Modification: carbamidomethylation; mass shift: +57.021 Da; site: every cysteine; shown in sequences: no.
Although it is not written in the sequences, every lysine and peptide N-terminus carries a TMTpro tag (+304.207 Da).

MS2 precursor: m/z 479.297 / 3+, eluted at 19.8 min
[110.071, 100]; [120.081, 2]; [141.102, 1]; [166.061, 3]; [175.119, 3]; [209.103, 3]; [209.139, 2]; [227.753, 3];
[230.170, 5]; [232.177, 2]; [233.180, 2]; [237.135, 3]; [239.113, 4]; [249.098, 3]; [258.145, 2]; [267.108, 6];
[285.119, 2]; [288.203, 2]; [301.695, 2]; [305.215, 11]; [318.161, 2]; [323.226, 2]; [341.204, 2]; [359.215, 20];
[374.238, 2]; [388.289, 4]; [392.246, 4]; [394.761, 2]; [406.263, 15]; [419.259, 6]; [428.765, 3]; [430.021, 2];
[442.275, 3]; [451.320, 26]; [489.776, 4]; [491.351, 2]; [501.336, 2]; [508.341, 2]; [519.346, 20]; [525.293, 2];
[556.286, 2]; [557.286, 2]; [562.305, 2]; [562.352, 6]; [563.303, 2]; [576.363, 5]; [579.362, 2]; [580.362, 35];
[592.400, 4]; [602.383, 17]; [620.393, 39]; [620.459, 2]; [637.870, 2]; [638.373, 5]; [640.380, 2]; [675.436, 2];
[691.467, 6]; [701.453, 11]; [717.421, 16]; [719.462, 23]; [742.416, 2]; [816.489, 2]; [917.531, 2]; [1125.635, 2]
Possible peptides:
1) TLTVHEK | 0.99
Modified residues: only the fixed ones
Bond coverage: 6 of 6
Source protein: WD40 repeat-containing protein SMU1 (SMU1, Q2TAY7)
Location: 479-485
Taxon: Homo sapiens
Observed mass: 1434.869 Da
Ions assigned:
imm(H)	110.071
internal-VH-CO	209.139
internal-VH	237.135
internal-HE-CO	239.113
internal-HE-H2O	249.098
internal-HE	267.108
cleaved tag	305.215
y3++	359.215
b1+	406.263
b5++	428.765
y1+	451.320
a2+	491.351
b2-H2O+	501.336
b2+	519.346
y2-H2O+	562.352
y2+	580.362
a3+	592.400
b3-H2O+	602.383
b3+	620.393
a4+	691.467
b4-H2O+	701.453
y3+	717.421
b4+	719.462
y4+	816.489
y5+	917.531

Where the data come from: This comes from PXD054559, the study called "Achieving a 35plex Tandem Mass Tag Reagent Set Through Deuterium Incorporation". Derived from Homo sapiens. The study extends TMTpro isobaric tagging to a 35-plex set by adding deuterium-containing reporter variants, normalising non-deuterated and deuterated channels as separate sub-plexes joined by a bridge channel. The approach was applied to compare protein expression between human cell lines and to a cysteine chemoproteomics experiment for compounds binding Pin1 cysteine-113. Sample details: material: cells. The peptides come from proteins digested with trypsin. Fragmented using HCD.